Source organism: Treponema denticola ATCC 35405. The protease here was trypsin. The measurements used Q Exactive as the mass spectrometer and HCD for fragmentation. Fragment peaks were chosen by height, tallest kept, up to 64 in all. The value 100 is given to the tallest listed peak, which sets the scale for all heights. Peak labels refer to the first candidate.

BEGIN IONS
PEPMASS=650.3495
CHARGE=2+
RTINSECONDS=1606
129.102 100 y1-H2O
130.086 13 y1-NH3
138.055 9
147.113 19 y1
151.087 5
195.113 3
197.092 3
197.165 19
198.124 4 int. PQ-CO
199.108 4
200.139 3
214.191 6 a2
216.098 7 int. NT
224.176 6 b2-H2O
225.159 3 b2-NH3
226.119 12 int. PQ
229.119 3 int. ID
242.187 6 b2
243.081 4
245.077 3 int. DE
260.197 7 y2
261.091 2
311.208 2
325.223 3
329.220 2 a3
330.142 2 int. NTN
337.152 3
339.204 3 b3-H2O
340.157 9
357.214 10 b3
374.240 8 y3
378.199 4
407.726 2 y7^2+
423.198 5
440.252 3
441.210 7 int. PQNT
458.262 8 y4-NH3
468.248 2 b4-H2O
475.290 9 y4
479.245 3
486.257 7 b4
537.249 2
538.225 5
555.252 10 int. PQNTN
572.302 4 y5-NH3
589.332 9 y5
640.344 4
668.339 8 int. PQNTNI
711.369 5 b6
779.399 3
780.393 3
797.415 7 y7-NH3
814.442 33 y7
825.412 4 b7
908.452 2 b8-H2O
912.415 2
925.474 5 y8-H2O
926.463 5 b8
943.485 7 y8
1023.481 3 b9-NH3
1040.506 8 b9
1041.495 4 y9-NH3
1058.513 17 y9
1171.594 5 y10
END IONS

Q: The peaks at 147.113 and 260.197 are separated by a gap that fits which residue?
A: The gap equals 113.084 and corresponds to leucine or isoleucine (L/I), which has a residue mass of 113.084.

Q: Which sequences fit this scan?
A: KIDEPQNTNIK
Conf.: very strong

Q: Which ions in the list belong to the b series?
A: b2, b3, b4, b6, b7, b8 and b9.